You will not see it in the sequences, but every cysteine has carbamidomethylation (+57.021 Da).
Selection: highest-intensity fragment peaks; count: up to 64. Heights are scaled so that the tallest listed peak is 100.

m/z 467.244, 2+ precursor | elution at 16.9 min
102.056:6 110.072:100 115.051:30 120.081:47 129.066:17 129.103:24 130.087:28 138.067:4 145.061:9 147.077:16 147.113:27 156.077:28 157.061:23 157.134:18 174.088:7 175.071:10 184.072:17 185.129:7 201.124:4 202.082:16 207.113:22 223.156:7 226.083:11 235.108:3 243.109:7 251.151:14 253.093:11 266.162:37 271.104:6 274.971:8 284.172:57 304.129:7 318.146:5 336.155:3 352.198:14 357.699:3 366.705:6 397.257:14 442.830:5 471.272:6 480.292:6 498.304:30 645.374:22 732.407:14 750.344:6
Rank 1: GGSSFTLHK (prob. 99%)
Chemical formula: C41H64N12O13
Monoisotopic mass: 932.4716 Da
Bonds covered: 7 of 8
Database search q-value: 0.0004
Order not shown by the fragments: none
What each peak is:
- Imm-H, 110.072
- b2, 115.051
- Imm-F, 120.081
- y1-H2O, 129.103
- y1-NH3, 130.087
- internal GS, 145.061
- internal SS-CO, 147.077
- y1, 147.113
- internal SS-H2O, 157.061
- a3, 174.088
- internal SS, 175.071
- b3-H2O, 184.072
- b3, 202.082
- internal SF-CO, 207.113
- internal LH-CO, 223.156
- internal SF, 235.108
- internal LH, 251.151
- y2-H2O, 266.162
- b4-H2O, 271.104
- y2, 284.172
- internal SFT-H2O, 318.146
- internal SFT, 336.155
- internal TLH, 352.198
- y6-H2O^2, 357.699
- y6^2, 366.705
- y3, 397.257
- y4-H2O, 480.292
- y4, 498.304
- y5, 645.374
- y6, 732.407

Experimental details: Digest: trypsin. Instrument | Q Exactive.